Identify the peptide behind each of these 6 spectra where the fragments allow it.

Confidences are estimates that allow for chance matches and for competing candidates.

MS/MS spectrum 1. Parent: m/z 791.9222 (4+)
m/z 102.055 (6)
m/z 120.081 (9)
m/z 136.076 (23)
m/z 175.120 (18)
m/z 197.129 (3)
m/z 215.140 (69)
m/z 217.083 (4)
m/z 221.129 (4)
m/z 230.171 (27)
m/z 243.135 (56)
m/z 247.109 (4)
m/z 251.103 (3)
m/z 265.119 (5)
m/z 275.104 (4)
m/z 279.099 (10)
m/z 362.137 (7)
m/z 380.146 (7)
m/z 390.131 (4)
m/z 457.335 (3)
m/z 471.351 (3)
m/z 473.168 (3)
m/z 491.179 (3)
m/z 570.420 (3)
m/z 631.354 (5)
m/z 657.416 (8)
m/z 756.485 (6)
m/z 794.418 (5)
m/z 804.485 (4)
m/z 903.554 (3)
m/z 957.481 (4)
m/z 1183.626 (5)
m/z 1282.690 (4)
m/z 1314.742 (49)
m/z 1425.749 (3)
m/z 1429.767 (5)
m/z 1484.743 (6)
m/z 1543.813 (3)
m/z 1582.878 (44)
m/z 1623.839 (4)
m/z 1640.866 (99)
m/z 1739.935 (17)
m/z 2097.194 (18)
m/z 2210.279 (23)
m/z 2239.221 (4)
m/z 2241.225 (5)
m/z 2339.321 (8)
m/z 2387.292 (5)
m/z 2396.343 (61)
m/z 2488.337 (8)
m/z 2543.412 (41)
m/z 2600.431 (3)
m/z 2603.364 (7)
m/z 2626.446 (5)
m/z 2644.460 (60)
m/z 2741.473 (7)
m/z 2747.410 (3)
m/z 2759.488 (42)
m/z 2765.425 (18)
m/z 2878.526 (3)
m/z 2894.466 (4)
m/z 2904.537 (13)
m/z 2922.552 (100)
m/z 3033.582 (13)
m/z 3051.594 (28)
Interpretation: IEYDTFGELK[TMT6plex]VPNDK[TMT6plex]YYGAQTVR, probability 99%
Bond coverage: 18 of 22; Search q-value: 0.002; Precursor neutral mass: 3163.660 Da
Annotated peaks: immonium E = 102.055, immonium F = 120.081, immonium Y = 136.076, y1 = 175.120, internal VP = 197.129, a2 = 215.140, internal DT = 217.083, tag ion = 230.171, b2 = 243.135, internal YD-CO = 251.103, internal YD = 279.099, internal YDT-H2O = 362.137, internal YDT = 380.146, internal K[TMT6plex]V = 457.335, internal LK[TMT6plex] = 471.351, internal LK[TMT6plex]V = 570.420, y6 = 631.354, internal GELK[TMT6plex] = 657.416, y7 = 794.418, y8 = 957.481, y9 = 1314.742, b10 = 1425.749, y10 = 1429.767, y11 = 1543.813, y12-NH3 = 1623.839, y12 = 1640.866, y13 = 1739.935, y14 = 2097.194, y15 = 2210.279, y16 = 2339.321, y17 = 2396.343, y18 = 2543.412, y19-H2O = 2626.446, y19 = 2644.460, y20-H2O = 2741.473, y20 = 2759.488, y21-H2O = 2904.537, y21 = 2922.552, y22-H2O = 3033.582, y22 = 3051.594

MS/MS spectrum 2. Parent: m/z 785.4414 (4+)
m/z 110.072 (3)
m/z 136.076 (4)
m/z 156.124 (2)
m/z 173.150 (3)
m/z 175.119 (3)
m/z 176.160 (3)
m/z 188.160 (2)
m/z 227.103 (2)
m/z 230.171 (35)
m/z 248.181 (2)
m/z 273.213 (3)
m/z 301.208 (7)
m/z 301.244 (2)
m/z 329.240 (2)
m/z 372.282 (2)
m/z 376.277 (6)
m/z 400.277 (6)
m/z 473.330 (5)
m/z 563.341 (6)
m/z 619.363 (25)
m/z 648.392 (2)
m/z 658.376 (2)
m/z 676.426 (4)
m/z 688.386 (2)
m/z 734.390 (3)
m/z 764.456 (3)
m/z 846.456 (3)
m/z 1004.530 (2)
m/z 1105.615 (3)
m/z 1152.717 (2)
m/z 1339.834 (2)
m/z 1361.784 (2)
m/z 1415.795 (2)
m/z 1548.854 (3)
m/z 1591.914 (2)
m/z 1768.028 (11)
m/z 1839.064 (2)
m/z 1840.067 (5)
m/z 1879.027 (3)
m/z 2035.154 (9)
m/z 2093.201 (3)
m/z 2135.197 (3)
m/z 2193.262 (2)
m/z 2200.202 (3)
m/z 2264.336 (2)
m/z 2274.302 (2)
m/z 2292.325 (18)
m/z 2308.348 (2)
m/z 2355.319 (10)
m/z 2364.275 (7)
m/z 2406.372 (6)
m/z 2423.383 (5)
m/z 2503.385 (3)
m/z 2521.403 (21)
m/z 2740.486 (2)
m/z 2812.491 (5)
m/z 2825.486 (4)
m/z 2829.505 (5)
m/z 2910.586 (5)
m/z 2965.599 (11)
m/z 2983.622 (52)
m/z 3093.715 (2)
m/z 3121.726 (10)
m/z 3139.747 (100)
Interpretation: [TMT6plex]-AVYISVQDK[TMT6plex]EGEK[TMT6plex]GVNN[Deamidated]GGEK[TMT6plex], probability 99%
Bond coverage: 11 of 20; Precursor neutral mass: 3137.736 Da
Annotated peaks: immonium Y = 136.076, tag ion = 230.171, a1 = 273.213, b1 = 301.208, a2 = 372.282, y1 = 376.277, b2 = 400.277, b3 = 563.341, y4 = 619.363, b4 = 676.426, y5 = 734.390, y8 = 1004.530, b8 = 1105.615, y9 = 1361.784, b10 = 1591.914, b15-NH3 = 2274.302, b17-NH3 = 2503.385

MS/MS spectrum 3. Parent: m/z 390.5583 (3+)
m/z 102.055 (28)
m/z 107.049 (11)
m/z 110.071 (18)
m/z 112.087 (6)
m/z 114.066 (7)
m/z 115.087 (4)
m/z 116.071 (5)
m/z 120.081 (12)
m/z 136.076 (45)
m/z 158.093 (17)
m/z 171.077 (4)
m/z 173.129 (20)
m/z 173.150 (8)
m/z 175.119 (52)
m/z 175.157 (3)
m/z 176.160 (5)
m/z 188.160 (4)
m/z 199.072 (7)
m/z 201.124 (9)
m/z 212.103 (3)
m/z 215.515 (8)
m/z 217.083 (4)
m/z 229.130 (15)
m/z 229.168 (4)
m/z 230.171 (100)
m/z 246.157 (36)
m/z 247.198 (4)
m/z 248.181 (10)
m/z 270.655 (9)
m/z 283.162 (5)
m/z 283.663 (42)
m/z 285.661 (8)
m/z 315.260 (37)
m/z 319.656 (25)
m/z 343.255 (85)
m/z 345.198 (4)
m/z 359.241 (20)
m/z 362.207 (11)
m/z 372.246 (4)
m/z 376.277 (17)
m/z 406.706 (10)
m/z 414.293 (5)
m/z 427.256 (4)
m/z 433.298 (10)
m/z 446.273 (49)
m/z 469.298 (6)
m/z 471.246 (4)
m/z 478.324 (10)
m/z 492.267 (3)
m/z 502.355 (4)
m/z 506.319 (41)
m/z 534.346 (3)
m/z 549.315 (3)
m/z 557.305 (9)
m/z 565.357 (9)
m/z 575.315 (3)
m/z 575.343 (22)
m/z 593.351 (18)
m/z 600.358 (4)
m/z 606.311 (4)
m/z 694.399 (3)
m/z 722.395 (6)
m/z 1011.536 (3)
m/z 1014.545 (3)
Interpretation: [TMT6plex]-LYSESLAR as its M+2 isotope, probability 99%
Bond coverage: 7 of 7; Precursor neutral mass: 1168.653 Da (M+2 peak)
Annotated peaks: immonium E = 102.055, immonium R-NH3 = 112.087, immonium Y = 136.076, y1-NH3 = 158.093, internal SL-CO = 173.129, y1 = 175.119, internal SE-H2O = 199.072, internal SL = 201.124, internal SE = 217.083, y2-NH3 = 229.130, tag ion = 230.171, y2 = 246.157, a1 = 315.260, b1 = 343.255, y3 = 359.241, y4 = 446.273, a2 = 478.324, b2 = 506.319, y5-H2O = 557.305, a3 = 565.357, y5 = 575.315, b3-H2O = 575.343, b3 = 593.351, a4 = 694.399, b4 = 722.395

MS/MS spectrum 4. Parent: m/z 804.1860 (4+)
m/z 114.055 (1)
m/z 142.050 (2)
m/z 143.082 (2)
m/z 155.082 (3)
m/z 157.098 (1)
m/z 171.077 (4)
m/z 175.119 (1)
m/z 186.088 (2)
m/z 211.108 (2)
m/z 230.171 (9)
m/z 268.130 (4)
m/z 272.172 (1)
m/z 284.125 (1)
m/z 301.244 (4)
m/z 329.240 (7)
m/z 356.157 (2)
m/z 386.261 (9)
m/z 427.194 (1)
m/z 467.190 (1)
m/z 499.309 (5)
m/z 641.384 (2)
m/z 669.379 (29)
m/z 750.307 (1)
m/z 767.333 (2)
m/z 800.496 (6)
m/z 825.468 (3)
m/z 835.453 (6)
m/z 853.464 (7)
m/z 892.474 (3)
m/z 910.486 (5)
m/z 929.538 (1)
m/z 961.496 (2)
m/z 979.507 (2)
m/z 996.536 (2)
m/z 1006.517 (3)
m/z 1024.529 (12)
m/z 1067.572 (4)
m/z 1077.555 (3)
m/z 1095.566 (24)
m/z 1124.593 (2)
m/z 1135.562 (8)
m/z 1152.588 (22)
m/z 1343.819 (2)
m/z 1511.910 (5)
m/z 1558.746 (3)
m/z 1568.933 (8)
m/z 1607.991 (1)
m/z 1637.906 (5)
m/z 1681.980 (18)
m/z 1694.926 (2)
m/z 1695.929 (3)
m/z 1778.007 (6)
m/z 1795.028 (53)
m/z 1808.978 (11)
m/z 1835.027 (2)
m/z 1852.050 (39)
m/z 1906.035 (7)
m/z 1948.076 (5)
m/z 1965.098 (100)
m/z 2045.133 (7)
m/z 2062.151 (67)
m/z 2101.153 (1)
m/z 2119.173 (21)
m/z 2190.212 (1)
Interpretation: [TMT6plex]-VGP[Oxidation]P[Oxidation]GPSGNAGPP[Oxidation]GP[Oxidation]P[Oxidation]GPAGK[TMT6plex]EGGK[TMT6plex]GPR, probability 75%
Precursor neutral mass: 3212.715 Da
Annotated peaks: internal GP[Oxidation]-CO = 143.082, internal GP = 155.082, internal GP[Oxidation] = 171.077, y1 = 175.119, internal NA = 186.088, internal PP[Oxidation] = 211.108, tag ion = 230.171, internal P[Oxidation]GP = 268.130, y2 = 272.172, internal GP[Oxidation]P[Oxidation] = 284.125, a1 = 301.244, b1 = 329.240, internal PSGN = 356.157, b2 = 386.261, internal PSGNA = 427.194, b3 = 499.309, a5 = 641.384, b5 = 669.379, y6 = 800.496, a7 = 825.468, b7-H2O = 835.453, b7 = 853.464, b8-H2O = 892.474, b8 = 910.486, y7 = 929.538, a9 = 996.536, b9-H2O = 1006.517, b9 = 1024.529, a10 = 1067.572, b10-H2O = 1077.555, b10 = 1095.566, a11 = 1124.593, b11-NH3 = 1135.562, b11 = 1152.588, y9 = 1343.819, y11 = 1511.910, y12 = 1568.933, y13 = 1681.980, y14-NH3 = 1778.007, y14 = 1795.028, y15-NH3 = 1835.027, y15 = 1852.050, y16-NH3 = 1948.076, y16 = 1965.098, y17-NH3 = 2045.133, y17 = 2062.151, y18-H2O = 2101.153, y18 = 2119.173, y19 = 2190.212

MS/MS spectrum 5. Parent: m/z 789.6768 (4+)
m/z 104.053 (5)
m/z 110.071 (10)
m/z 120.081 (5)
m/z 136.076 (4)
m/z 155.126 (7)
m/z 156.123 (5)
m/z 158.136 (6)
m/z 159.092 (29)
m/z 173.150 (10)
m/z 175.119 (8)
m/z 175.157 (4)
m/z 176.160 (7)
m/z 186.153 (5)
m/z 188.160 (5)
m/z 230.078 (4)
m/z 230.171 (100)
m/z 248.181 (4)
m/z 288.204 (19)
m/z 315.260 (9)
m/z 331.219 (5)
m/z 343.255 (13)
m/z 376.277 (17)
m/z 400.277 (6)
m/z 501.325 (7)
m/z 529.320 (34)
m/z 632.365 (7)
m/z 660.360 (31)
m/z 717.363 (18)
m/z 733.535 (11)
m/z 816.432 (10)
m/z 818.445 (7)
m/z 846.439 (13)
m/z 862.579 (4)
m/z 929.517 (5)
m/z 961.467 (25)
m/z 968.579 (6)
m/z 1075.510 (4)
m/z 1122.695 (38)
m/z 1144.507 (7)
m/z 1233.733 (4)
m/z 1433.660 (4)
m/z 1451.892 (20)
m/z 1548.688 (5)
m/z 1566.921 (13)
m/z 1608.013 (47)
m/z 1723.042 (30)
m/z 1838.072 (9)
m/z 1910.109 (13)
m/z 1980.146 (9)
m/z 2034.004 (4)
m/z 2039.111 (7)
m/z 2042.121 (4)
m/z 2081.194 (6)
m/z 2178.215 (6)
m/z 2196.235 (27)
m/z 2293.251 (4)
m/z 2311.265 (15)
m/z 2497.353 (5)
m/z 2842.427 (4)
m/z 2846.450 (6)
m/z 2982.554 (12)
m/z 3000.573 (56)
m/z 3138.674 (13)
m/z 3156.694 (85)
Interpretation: [TMT6plex]-LGEMWN[Deamidated]NTAADDK[TMT6plex]QPYEK[TMT6plex]K[TMT6plex], probability 95%
Bond coverage: 15 of 18; Precursor neutral mass: 3154.678 Da
Annotated peaks: immonium M = 104.053, immonium Y = 136.076, immonium W = 159.092, internal N[Deamidated]N = 230.078, tag ion = 230.171, a1 = 315.260, b1 = 343.255, y1 = 376.277, b2 = 400.277, a3 = 501.325, b3 = 529.320, a4 = 632.365, b4 = 660.360, y2 = 733.535, a5 = 818.445, b5 = 846.439, y3 = 862.579, b6 = 961.467, b7 = 1075.510, y5 = 1122.695, y6-NH3 = 1233.733, b11 = 1433.660, b12 = 1548.688, y7 = 1608.013, y8 = 1723.042, y9 = 1838.072, y11 = 1980.146, b14 = 2034.004, y12 = 2081.194, y13-NH3 = 2178.215, y14-NH3 = 2293.251

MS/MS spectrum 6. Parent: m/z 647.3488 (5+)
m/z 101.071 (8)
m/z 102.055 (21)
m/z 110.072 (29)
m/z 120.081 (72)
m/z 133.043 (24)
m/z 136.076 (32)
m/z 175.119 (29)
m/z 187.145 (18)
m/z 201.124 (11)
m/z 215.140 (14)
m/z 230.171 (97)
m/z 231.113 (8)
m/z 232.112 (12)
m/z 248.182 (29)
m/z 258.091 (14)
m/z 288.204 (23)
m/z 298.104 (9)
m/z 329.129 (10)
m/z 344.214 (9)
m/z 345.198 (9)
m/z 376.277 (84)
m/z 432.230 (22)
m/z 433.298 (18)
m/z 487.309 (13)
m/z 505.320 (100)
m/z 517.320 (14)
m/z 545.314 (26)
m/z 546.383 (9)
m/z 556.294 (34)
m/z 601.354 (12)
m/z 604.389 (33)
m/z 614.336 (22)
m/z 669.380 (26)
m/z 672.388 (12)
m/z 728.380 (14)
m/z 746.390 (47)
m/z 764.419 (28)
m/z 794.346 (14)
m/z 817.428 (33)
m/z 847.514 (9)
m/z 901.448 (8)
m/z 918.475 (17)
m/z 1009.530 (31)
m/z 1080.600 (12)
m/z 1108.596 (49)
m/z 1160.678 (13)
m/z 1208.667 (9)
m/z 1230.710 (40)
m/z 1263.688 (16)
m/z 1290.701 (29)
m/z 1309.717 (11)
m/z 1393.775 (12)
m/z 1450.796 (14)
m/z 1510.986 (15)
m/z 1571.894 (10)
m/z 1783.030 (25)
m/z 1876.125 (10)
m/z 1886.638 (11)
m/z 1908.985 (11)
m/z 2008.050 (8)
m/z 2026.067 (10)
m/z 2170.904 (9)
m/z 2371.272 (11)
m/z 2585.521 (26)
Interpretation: [TMT6plex]-DSLSNATPC[Carbamidomethyl]AVLRPSGAVVTLEC[Carbamidomethyl]VEK[TMT6plex] as its M+1 isotope, probability 90%
Bond coverage: 11 of 25; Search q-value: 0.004; Precursor neutral mass: 3231.708 Da (M+1 peak)
Annotated peaks: immonium E = 102.055, immonium C(cam) = 133.043, tag ion = 230.171, internal PC[Carbamidomethyl]A = 329.129, b1 = 345.198, y1 = 376.277, b2 = 432.230, y2-H2O = 487.309, y2 = 505.320, a3 = 517.320, b3 = 545.314, y3 = 604.389, b4-H2O = 614.336, b5-H2O = 728.380, b5 = 746.390, y4 = 764.419, b6 = 817.428, b7-NH3 = 901.448, b7 = 918.475, b17-H2O = 1908.985, b18-H2O = 2008.050, b18 = 2026.067

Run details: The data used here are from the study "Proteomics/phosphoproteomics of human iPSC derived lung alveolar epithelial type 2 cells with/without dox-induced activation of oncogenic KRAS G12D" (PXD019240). The sample comes from Homo sapiens. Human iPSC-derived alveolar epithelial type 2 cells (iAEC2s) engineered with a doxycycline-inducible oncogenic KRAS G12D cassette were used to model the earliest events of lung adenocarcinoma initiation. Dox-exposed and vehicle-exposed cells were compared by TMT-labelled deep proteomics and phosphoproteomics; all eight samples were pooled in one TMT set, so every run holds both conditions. Proteins were proteolysed with trypsin. Spectra were acquired on Q Exactive HF-X. The software merged each recognised isotope cluster into one peak at charge 1.